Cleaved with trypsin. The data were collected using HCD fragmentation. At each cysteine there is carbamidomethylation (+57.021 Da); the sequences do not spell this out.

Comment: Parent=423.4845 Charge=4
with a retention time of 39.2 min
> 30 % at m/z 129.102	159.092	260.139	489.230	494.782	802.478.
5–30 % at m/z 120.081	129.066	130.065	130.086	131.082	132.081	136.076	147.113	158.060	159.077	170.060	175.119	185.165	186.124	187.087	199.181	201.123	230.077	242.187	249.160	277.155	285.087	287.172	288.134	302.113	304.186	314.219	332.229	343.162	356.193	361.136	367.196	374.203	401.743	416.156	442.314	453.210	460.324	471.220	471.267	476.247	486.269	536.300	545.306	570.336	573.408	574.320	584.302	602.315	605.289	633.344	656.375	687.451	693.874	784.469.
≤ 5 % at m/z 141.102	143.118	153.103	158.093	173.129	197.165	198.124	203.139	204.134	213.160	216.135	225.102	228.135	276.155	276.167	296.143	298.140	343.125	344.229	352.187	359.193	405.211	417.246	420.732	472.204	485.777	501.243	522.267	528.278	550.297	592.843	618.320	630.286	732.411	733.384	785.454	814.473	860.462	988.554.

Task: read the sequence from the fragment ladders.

The precursor sits at m/z 423.4845 with charge 4+, so the neutral mass is 1689.909 Da.

The y-ion series, read from the C-terminus, with a start of 19.018 (water plus a proton):
y1 147.113: +128.095 = K
y3 332.229: +185.116 = tentatively G + K, order unknown
y4 460.324: +128.095 = K
y5 573.408: +113.084 = L/I
y6 687.451: +114.043 = N
y7 802.478: +115.027 = D
y8 988.554: +186.076 = W
End of the y ladder to MH+: 702.36 = an unresolved gap

The b series is read from the N-terminus and starts from a proton (1.007):
b2 216.135: +215.128 = tentatively K + S, order unknown
b3 287.172: +71.037 = A
b4 374.203: +87.031 = S
b5 489.230: +115.027 = D
b6 602.315: +113.085 = L/I

Joining the ladders at b 602.315 and y 988.554: 101.05 = T

So far the sequence reads [215.128 Da]ASDLTWDNLK[185.116 Da]K, with masses in place of the unread parts. L stands for leucine or isoleucine, which have the same mass.

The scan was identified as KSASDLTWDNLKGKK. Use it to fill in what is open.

215.128 = KS (calculated 215.127)
185.116 = GK (calculated 185.116)
Calculated mass 1689.905 Da; observed 1689.909 Da.

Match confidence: 0.99
Peak annotations:
147.113 → y1
332.229 → y3
460.324 → y4
573.408 → y5
687.451 → y6
344.229 → y6++
802.478 → y7
401.743 → y7++
988.554 → y8
494.782 → y8++
545.306 → y9++
216.135 → b2
287.172 → b3
374.203 → b4
489.230 → b5
602.315 → b6
352.187 → b7++
129.102 → y1-H2O
130.086 → y1-NH3
314.219 → y3-H2O
442.314 → y4-H2O
784.469 → y7-H2O
785.454 → y7-NH3
485.777 → y8-H2O++
486.269 → y8-NH3++
536.300 → y9-H2O++
592.843 → y10-H2O++
693.874 → y12-H2O++
198.124 → b2-H2O
356.193 → b4-H2O
471.220 → b5-H2O
472.204 → b5-NH3
584.302 → b6-H2O
574.320 → a6
131.082 → internal-SA-CO
159.077 → internal-SA
186.124 → internal-KG
228.135 → internal-NL
230.077 → internal-DN
242.187 → internal-LK
260.139 → internal-TW-CO
288.134 → internal-TW
302.113 → internal-WD
343.162 → internal-DNL
361.136 → internal-SASD
416.156 → internal-WDN
159.092 → imm. W